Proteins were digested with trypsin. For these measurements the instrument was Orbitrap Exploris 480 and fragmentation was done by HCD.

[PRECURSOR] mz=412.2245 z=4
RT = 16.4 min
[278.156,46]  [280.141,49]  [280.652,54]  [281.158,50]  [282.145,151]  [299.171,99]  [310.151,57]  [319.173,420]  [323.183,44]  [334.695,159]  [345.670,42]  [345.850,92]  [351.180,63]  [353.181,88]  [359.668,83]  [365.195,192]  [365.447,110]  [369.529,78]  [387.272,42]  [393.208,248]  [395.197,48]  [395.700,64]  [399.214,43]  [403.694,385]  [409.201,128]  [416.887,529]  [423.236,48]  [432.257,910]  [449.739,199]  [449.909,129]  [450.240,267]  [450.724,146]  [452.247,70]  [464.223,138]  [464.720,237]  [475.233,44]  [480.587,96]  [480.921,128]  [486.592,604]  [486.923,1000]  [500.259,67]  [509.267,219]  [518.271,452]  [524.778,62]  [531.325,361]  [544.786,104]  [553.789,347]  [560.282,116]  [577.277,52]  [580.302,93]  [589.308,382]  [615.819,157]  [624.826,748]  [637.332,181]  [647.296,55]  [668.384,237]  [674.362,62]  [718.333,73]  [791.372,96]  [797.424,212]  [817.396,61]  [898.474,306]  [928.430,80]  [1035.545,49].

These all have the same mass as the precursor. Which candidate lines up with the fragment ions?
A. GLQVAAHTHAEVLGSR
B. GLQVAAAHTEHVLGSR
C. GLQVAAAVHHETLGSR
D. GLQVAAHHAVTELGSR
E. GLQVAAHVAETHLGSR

It's B: GLQVAAAHTEHVLGSR.

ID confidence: very high
Marked peaks:
| m/z | ion |
|---|---|
| 280.141 | internal AAH |
| 281.158 | b3-H2O |
| 282.145 | b3-NH3 |
| 299.171 | b3 |
| 310.151 | internal AHT |
| 319.173 | y3 |
| 334.695 | y6 2+ |
| 345.850 | y9 3+ |
| 351.180 | internal AAAH |
| 369.529 | y10 3+ |
| 393.208 | y11 3+ |
| 399.214 | y7 2+ |
| 416.887 | y12 3+ |
| 432.257 | y4 |
| 449.739 | y8 2+ |
| 449.909 | y13 3+ |
| 452.247 | b5-NH3 |
| 509.267 | y9-H2O 2+ |
| 518.271 | y9 2+ |
| 531.325 | y5 |
| 544.786 | y10-H2O 2+ |
| 553.789 | y10 2+ |
| 580.302 | y11-H2O 2+ |
| 589.308 | y11 2+ |
| 615.819 | y12-H2O 2+ |
| 624.826 | y12 2+ |
| 668.384 | y6 |
| 674.362 | y13 2+ |
| 797.424 | y7 |
| 898.474 | y8 |